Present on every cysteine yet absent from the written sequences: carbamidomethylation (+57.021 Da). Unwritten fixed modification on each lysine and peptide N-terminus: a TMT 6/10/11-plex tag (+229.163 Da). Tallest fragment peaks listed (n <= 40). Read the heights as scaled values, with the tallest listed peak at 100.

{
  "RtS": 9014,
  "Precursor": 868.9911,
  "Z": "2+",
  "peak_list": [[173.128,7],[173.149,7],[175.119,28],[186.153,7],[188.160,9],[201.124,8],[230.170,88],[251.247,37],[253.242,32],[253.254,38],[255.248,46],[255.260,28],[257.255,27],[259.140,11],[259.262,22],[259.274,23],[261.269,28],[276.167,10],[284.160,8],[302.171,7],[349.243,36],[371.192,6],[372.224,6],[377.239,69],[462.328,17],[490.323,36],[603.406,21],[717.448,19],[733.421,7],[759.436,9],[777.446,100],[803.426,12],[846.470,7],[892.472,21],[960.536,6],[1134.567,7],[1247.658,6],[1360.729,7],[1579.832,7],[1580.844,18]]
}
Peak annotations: 175.119: y1, 276.167: y2, 777.446: y7, 892.472: y8, 1134.567: y10, 1247.658: y11, 377.239: b1, 490.323: b2, 603.406: b3, 717.448: b4, 960.536: b6, 259.140: y2-NH3, 372.224: y3-NH3, 759.436: y7-H2O, 349.243: a1, 462.328: a2, 173.128: int. SL-CO, 201.124: int. SL, 284.160: int. SLT-H2O, 302.171: int. SLT, 230.170: cleaved tag
Peptide call: FILNQN(+0.98)SLTSLTR
Confidence: 99%
Chemical formula: C74[13C]4H130N19[15N]O24
Mass error: +0.3 ppm
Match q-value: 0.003
Neutral mass: 1735.968 Da
Order not shown by the fragments: S7-L11

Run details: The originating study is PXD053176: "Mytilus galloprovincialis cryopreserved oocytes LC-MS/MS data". The sample analysed here came from Mytilus galloprovincialis. Recorded for this sample: material: oocytes; multiplexed conditions: seawater control, DMSO 1.5 M, ethylene glycol 1.5 M, each cryoprotectant with flash freezing or monitored slow freezing; fraction: 7. Cleaved with trypsin. Spectrometer: LTQ Orbitrap Elite.